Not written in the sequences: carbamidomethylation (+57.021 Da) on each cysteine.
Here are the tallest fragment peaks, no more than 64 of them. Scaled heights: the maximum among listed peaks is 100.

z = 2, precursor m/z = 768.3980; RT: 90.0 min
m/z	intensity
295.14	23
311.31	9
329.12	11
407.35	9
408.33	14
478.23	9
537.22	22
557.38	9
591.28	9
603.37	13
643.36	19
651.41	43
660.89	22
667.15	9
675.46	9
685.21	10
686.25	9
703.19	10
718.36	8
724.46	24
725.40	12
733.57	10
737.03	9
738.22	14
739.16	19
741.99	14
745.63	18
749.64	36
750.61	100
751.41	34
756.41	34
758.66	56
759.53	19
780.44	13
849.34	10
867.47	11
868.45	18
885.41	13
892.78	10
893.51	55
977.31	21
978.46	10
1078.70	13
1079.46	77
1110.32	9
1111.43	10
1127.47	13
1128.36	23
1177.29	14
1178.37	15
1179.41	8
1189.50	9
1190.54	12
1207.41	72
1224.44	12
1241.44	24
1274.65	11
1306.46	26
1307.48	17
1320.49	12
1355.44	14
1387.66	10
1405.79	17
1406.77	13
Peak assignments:
y2: 295.14
y3: 408.33
y4: 537.22
y5: 651.41
y6: 780.44
y7: 893.51
y8: 1079.46
y9: 1207.41
y10: 1320.49
y10++: 660.89
b3: 329.12
b5: 643.36
b6: 756.41
b7: 885.41
b9: 1128.36
b10: 1241.44
b11: 1355.44
y9-H2O: 1189.50
y9-NH3: 1190.54
b6-H2O: 738.22
b7-H2O: 867.47
b7-NH3: 868.45
b9-H2O: 1110.32
b9-NH3: 1111.43
b10-NH3: 1224.44
Peptide call: NTIQWLENELNR(+6) [0.99]
Error: -1.4 ppm | From protein: Kinesin-1 heavy chain (Kif5b, Q61768) | Measured neutral mass: 1534.781 Da | Residues the ladder does not order: N1-T2

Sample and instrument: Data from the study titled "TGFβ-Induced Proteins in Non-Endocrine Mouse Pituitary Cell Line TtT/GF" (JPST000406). The origin of the sample is Mus musculus. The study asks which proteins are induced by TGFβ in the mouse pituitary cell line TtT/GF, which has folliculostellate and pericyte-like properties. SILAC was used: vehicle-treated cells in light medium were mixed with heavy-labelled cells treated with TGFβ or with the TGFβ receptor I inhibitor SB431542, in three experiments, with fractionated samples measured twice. Experimental condition: strain: TtT/GF; material: cultured cells; silac mix: vehicle (light) and TGFβ (heavy); fraction: fraction 5. The sample was digested using trypsin. MS/MS acquired on LTQ Orbitrap. Fragment masses are of low resolution, good to about 0.5 m/z.